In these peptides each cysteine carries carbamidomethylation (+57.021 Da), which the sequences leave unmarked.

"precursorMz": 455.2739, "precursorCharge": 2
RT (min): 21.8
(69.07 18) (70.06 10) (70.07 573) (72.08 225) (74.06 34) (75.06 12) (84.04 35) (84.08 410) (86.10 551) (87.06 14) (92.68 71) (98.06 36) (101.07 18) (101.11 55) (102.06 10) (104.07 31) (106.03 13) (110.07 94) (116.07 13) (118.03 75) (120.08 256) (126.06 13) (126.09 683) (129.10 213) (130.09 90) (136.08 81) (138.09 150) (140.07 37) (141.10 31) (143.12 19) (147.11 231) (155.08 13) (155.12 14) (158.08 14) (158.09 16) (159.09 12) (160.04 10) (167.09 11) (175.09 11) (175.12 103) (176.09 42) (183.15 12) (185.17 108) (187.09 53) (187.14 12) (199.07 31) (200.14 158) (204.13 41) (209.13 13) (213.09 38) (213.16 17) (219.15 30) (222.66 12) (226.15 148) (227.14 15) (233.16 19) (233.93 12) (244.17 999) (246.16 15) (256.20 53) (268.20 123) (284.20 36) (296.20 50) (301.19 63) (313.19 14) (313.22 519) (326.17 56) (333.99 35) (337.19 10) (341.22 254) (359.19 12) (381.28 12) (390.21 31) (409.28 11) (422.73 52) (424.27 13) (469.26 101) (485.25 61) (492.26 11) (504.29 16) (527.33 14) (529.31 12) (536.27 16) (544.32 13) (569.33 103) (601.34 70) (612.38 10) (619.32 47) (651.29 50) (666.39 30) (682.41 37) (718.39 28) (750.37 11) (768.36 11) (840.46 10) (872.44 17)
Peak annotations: 147.11 [y1 +K], 244.17 [y2 +P], 359.19 [y3 +D], 569.33 [y5 +PI], 213.16 [b2 +IV], 341.22 [b3 +Q], 666.39 [b6 +PID], 129.10 [y1-18], 130.09 [y1-17], 226.15 [y2-18], 227.14 [y2-17], 185.17 [a2], 313.22 [a3], 213.09 [internal DP], 326.17 [internal PID], 70.07 [Imm-P], 72.08 [Imm-V], 84.04 [Imm-Q-17], 84.08 [Imm-K-17], 86.10 [Imm-L/I], 101.07 [Imm-Q], 101.11 [Imm-K]
Ranked matches:
1. IVQPIDPK (0.90)
Monoisotopic mass: 908.5331 Da
Error: +0.1 ppm
Cleavages seen: 5 of 7
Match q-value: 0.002
Cleavage: one end was not made by the enzyme
Residues whose order the peaks leave open: I1-V2, P4-I5

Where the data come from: Conditions of this sample: method: data-dependent acquisition. Proteolytic enzyme: trypsin. Fragmented by HCD.